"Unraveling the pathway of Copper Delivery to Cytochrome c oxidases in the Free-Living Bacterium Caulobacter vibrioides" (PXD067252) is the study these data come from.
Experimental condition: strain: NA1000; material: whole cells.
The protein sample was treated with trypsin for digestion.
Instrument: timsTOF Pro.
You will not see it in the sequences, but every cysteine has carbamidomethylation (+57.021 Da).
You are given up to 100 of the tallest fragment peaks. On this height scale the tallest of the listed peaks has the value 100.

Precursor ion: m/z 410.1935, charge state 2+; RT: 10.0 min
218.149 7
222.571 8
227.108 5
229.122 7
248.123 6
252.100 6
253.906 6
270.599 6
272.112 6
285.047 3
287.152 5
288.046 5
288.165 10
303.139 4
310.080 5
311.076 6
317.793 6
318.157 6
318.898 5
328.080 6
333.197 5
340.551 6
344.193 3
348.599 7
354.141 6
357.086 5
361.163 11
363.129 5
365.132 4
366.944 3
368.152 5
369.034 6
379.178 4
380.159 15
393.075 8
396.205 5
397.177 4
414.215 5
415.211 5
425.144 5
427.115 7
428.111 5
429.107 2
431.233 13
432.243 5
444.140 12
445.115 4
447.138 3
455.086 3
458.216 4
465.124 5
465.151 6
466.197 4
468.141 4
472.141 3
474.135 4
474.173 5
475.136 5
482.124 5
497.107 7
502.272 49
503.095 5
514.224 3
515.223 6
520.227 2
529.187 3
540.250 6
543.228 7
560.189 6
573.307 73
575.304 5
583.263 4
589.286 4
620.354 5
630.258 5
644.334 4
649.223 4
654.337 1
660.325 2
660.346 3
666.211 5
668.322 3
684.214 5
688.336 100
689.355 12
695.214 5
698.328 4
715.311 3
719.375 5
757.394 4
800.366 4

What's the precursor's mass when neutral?
818.372 Da, where the mass equals 2 times (m/z − 1.00728).

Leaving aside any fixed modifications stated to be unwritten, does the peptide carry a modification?
Modifications to report: none.

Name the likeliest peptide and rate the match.
MDAAQQR
How sure: 0.95

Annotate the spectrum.
  414.215 y(3)-NH3+
  431.233 y(3)+
  502.272 y(4)+
  573.307 y(5)+
  688.336 y(6)+

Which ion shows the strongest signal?
The signal at m/z 688.336 is annotated y(6)+: the last 6 residues (DAAQQR), charge 1+.

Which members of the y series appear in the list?
y3, y4, y5 and y6.

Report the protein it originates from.
Glutamate-1-semialdehyde 2,1-aminomutase (CCNA_03241, A0A0H3CCT4), residues 319 to 325.